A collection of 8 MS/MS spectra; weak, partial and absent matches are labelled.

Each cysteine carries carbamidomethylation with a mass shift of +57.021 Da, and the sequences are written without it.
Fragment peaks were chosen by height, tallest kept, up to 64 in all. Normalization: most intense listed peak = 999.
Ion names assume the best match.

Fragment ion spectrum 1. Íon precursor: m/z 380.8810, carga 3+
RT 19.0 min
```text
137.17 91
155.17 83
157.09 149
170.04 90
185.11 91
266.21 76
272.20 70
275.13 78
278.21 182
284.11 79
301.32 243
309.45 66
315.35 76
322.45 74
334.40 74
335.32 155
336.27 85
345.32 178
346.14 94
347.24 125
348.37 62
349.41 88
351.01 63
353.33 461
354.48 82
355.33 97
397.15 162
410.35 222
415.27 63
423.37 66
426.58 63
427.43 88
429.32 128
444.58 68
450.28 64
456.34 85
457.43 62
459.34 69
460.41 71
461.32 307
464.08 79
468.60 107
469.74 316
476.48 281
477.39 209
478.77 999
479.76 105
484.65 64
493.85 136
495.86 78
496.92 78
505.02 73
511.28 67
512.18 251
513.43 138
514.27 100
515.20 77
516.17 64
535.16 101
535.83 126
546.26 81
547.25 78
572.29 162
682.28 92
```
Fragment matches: y8++ 478.77, y8-H2O++ 469.74, y4+ 512.18, y7++ 410.35, y3+ 397.15, a2+ 157.09, b9++ 493.85, b8++ 429.32, y9++ 535.16, y6+ 682.28, y1-H2O+ 137.17, b2+ 185.11, y1+ 155.17, y2+ 284.11, y2-H2O+ 266.21, b6++ 315.35, b4+ 459.34
Likeliest peptide: ALHHGIDLEK(+8.01) (0.99)
Calculated mass: 1139.6179 Da
Explained intensity: 37%

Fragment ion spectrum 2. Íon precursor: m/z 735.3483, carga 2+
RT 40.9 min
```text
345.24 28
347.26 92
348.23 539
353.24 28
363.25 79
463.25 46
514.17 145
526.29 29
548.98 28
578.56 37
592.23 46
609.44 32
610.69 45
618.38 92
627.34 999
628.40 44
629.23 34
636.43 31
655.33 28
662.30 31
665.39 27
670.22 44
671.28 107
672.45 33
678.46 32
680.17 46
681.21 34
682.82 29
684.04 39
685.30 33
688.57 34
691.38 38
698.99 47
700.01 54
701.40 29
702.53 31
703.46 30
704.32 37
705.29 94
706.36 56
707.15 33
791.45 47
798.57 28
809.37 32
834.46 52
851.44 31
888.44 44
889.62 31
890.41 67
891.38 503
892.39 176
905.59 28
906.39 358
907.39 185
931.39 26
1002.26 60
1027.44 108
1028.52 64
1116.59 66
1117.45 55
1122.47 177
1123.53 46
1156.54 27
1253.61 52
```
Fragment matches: y10++ 627.34, y2+ 348.23, y7+ 891.38, b10+ 1122.47, y7+ isotope 892.39, y8++ 514.17, y8+ 1027.44, y5+ 705.29, y10-H2O++ or b6-H2O+ 618.38, y8+ isotope 1028.52, y5+ isotope 706.36, y10+ 1253.61, y6+ 834.46, b10+ isotope 1123.53, y4+ 592.23, y3+ 463.25, b6+ 636.43, y9+ 1156.54
Likeliest peptide: TDPEK(+8.01)GEIEDYR(+10.01) (0.99)
Calculated mass: 1468.6801 Da
Explained intensity: 58%

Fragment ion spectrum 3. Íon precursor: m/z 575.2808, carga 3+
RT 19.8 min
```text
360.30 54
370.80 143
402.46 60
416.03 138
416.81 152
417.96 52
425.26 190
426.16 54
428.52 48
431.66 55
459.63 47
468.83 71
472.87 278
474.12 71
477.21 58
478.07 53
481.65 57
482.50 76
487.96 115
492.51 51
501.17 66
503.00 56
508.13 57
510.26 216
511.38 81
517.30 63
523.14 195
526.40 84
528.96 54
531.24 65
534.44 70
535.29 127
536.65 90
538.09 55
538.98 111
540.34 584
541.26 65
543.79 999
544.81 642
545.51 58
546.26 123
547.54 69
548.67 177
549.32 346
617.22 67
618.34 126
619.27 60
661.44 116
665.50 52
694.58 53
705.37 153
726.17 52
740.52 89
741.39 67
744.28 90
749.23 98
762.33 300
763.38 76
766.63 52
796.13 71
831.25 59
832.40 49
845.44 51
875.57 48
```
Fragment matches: y8+ 762.33, b9-H2O++ 472.87, b10++ 510.26, b8++ 425.26, y7+ 705.37, y6+ 618.34, y8+ isotope 763.38, y6+ isotope 619.27, y9+ 875.57
Likeliest peptide: HADHSSLTLGSGSSTTR(+10.01) (0.90)
Calculated mass: 1722.8161 Da
Explained intensity: 18%

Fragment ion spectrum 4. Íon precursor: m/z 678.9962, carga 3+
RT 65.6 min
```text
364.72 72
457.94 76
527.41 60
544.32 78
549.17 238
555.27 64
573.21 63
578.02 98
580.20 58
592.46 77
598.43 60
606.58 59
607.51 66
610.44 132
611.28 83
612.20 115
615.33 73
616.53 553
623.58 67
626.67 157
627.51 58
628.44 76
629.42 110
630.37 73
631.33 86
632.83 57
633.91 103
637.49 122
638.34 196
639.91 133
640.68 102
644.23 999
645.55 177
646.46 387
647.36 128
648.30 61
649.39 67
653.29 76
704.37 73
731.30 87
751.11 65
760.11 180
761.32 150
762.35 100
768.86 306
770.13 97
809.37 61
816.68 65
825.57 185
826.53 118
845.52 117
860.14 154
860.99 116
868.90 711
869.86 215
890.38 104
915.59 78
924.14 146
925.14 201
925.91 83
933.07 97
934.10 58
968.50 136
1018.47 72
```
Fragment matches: y5-H2O+ 644.23, y14++ 868.90, y16+++ or y10++ 646.46, y12++ 768.86, y4+ 549.17, y13++ 825.57, y16++ 968.50, y7+ 890.38, y15++ 933.07, b6+ 628.44, y11++ 704.37, y8+ 1018.47, b10++ 573.21
Likeliest peptide: VAQSIEDHHQEVIGFCR(+10.01) (0.99)
Calculated mass: 2033.9617 Da
Explained intensity: 38%

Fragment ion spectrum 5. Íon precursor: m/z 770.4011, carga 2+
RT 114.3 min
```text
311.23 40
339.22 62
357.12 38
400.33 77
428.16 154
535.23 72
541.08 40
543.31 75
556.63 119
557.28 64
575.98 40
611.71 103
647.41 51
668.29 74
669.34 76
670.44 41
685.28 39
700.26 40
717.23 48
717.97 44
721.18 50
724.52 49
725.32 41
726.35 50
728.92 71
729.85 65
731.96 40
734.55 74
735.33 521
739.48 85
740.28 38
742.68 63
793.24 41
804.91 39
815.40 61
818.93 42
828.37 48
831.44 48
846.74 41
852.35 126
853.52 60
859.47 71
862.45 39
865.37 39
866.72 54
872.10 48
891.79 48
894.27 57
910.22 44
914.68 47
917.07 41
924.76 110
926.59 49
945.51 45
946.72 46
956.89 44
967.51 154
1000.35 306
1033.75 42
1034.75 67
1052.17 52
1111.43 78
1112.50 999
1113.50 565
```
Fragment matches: none
Likeliest peptide: no confident match

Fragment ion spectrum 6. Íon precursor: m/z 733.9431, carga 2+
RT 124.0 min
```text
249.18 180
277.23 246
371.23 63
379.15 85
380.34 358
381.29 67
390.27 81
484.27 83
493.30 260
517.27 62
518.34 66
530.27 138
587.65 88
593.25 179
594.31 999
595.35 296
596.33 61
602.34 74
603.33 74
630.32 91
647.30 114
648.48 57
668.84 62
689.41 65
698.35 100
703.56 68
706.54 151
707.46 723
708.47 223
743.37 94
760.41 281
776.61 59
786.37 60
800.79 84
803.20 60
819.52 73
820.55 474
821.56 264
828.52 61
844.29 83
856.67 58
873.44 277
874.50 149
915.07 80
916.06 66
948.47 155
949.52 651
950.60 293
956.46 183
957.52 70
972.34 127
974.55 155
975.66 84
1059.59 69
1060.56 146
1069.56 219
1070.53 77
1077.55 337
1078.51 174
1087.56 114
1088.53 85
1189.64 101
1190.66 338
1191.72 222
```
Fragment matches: y5+ 594.31, y6+ 707.46, y8+ 949.52, y7+ 820.55, y3+ 380.34, y10+ 1190.66, y9+ 1077.55, y5+ isotope 595.35, y8+ isotope 950.60, b6+ 760.41, b7+ 873.44, y7+ isotope 821.56, y4+ 493.30, b2+ 277.23, y6+ isotope 708.47, y10+ isotope 1191.72, b9-H2O+ 1069.56, b8-H2O+ 956.46, a2+ 249.18, y9+ isotope 1078.51, b8+ 974.55, b7+ isotope 874.50, y9-NH3+ 1060.56, b9+ 1087.56, b5+ 647.30, b6-NH3+ 743.37, b5-NH3+ 630.32, b9+ isotope 1088.53, b8+ isotope 975.66, b3+ 390.27, y3+ isotope 381.29, b4+ 518.34, y6-H2O+ 689.41, b5+ isotope 648.48
Likeliest peptide: LYLQELITITQK(+4.03) (0.99)
Calculated mass: 1465.8694 Da
Explained intensity: 76%

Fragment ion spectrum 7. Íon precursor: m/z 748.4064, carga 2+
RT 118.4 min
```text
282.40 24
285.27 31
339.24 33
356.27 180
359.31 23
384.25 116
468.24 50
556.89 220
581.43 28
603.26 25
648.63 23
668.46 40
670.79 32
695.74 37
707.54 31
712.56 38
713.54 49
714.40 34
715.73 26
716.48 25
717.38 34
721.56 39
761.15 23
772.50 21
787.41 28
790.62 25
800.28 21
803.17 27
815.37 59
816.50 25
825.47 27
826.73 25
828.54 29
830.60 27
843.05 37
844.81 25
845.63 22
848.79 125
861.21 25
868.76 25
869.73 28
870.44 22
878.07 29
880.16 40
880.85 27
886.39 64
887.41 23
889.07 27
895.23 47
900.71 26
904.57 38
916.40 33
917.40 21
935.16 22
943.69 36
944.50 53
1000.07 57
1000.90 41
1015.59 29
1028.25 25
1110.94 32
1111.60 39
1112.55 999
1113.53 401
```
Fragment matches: y9+ 1112.55, y9+ isotope 1113.53, y9++ 556.89, a5+ 356.27, b5+ 384.25, y6+ 815.37, y7+ 944.50, y3+ 468.24, y5+ 668.46, b4+ 285.27, y8+ 1015.59, b9+ 828.54, y4+ 581.43, y6+ isotope 816.50
Likeliest peptide: GVAGVPAEFSIWTR(+6.02) (0.99)
Calculated mass: 1494.7926 Da
Explained intensity: 58%

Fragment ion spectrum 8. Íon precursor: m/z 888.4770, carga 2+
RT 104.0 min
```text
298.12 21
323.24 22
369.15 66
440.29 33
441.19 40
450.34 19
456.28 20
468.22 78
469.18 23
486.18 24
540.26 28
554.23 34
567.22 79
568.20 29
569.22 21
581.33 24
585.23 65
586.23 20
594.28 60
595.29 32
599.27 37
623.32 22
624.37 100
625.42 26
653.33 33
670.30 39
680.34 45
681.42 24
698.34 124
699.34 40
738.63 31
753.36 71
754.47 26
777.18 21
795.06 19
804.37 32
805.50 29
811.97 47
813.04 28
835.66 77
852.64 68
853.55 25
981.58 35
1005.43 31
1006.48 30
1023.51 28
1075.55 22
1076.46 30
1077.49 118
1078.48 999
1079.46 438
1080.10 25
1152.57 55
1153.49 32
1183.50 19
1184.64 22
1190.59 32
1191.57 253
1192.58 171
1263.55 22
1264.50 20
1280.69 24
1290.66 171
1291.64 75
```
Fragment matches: y10+ 1078.48, y10+ isotope 1079.46, y11+ 1191.57, y12+ 1290.66, y11+ isotope 1192.58, b7+ 698.34, y6+ 624.37, b6-H2O+ 567.22, b5-H2O+ 468.22, y12+ isotope 1291.64, y7+ 753.36, b4-H2O+ 369.15, b6+ 585.23, b11+ 1152.57, b7-H2O+ 680.34, b7+ isotope 699.34, a7+ 670.30, y9+ 981.58, b11+ isotope 1153.49, b10-H2O+ 1005.43, b6-H2O+ isotope 568.20, b10+ 1023.51, y6+ isotope 625.42, y7+ isotope 754.47, b7-H2O+ isotope 681.42, b5+ 486.18, b3-H2O+ 298.12, b6+ isotope 586.23
Likeliest peptide: EGEAVVLPEVEPGLTAR(+10.01) (0.90)
Calculated mass: 1774.9340 Da
Explained intensity: 73%

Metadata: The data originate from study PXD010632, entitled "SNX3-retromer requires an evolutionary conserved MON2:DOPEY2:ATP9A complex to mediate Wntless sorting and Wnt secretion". Sample organism: Homo sapiens. Sample details: strain: RPE-1; material: cell lysate; extract: GFP nanotrap immunoprecipitation; silac channels: GFP (light), GFP-SNX3 (medium), GFP-SNX12 (heavy). The enzyme used for digestion was trypsin. Instrument: LTQ Orbitrap Velos, CID. Fragment m/z values are accurate only to about 0.5.